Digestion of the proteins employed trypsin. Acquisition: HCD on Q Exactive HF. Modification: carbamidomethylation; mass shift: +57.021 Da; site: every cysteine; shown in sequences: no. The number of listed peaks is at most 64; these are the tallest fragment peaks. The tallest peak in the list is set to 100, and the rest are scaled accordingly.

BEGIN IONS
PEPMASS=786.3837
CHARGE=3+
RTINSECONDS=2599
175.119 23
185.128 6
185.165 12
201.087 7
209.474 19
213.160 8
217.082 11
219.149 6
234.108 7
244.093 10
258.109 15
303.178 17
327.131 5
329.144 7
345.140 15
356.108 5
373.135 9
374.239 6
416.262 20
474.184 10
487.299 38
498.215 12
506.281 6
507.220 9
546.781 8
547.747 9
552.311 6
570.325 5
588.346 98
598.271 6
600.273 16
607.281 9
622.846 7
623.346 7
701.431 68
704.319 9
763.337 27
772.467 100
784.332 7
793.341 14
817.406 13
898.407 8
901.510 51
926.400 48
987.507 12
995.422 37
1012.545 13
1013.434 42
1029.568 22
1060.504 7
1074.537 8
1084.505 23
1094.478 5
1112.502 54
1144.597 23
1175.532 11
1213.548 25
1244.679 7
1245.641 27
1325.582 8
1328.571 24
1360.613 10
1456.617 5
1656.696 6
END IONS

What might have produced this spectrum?
DAGRAEYYSVTDQEAITALQR
Certainty: very strong, 99%
Could also be: n/a

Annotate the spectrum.
175.119: y1 | 303.178: y2 | 416.262: y3 | 487.299: y4 | 588.346: y5 | 701.431: y6 | 772.467: y7 | 901.510: y8 | 1029.568: y9 | 1144.597: y10 | 1245.641: y11 | 244.093: b3 | 600.273: b6 | 763.337: b7 | 926.400: b8 | 1013.434: b9 | 507.220: b9²⁺ | 1112.502: b10 | 1213.548: b11 | 607.281: b11²⁺ | 1328.571: b12 | 793.341: b14²⁺ | 1012.545: y9-NH3 | 506.281: y9-H2O²⁺ | 995.422: b9-H2O | 498.215: b9-H2O²⁺ | 547.747: b10-H2O²⁺ | 598.271: b11-H2O²⁺ | 784.332: b14-H2O²⁺ | 898.407: a8 | 1084.505: a10 | 185.128: internal AI | 201.087: internal AE | 217.082: internal TD | 258.109: internal QE | 327.131: internal TDQ-H2O | 329.144: internal QEA | 345.140: internal TDQ | 373.135: internal DQE | 474.184: internal TDQE

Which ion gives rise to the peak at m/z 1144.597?
The ion observed at m/z 1144.597 is y10. It represents the last 10 residues (DQEAITALQR), charge 1+.

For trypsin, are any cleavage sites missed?
1, namely after R4.

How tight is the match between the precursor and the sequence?
Compared with the calculated m/z (786.3838), the error amounts to -0.1 ppm.

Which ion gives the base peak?
That's y7 at m/z 772.467, in other words the last 7 residues (AITALQR), charge 1+.